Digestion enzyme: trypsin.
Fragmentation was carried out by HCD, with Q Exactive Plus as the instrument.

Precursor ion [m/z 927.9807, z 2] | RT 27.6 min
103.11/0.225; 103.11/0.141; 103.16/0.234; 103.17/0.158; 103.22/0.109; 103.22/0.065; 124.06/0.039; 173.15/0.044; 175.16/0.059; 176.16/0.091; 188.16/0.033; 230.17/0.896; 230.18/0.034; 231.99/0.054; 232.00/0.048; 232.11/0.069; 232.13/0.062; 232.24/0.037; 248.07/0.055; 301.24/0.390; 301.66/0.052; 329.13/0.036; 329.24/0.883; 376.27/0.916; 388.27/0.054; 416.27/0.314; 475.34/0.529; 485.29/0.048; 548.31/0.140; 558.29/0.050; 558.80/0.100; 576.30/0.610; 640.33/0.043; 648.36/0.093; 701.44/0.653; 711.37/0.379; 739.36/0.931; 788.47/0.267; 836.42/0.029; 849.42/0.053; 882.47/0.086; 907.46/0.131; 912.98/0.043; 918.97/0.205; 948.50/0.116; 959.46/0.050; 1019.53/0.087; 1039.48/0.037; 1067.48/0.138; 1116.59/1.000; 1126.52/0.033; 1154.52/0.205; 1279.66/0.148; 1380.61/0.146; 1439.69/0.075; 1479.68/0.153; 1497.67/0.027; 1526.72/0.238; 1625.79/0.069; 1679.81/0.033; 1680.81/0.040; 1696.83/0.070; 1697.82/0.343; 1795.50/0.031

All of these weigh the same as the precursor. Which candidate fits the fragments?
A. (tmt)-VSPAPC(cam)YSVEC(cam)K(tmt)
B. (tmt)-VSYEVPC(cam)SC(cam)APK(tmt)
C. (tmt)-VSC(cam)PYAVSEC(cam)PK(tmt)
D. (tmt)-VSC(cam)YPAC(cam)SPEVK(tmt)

It is D, (tmt)-VSC(cam)YPAC(cam)SPEVK(tmt).

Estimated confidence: very strong
Fragment matches: cleaved tag = 230.17; internal SC(cam) = 248.07; a1 = 301.24; internal PAC(cam) = 329.13; b1 = 329.24; y1 = 376.27; a2 = 388.27; b2 = 416.27; y2 = 475.34; a3 = 548.31; b3-H2O = 558.29; y8 2+ = 558.80; b3 = 576.30; y9 2+ = 640.33; y4 = 701.44; a4 = 711.37; b4 = 739.36; y5 = 788.47; b5 = 836.42; b6 = 907.46; p-H2O 2+ = 918.97; y6 = 948.50; y7 = 1019.53; a7 = 1039.48; b7 = 1067.48; y8 = 1116.59; a8 = 1126.52; b8 = 1154.52; y9 = 1279.66; b10 = 1380.61; y10 = 1439.69; b11 = 1479.68; y11 = 1526.72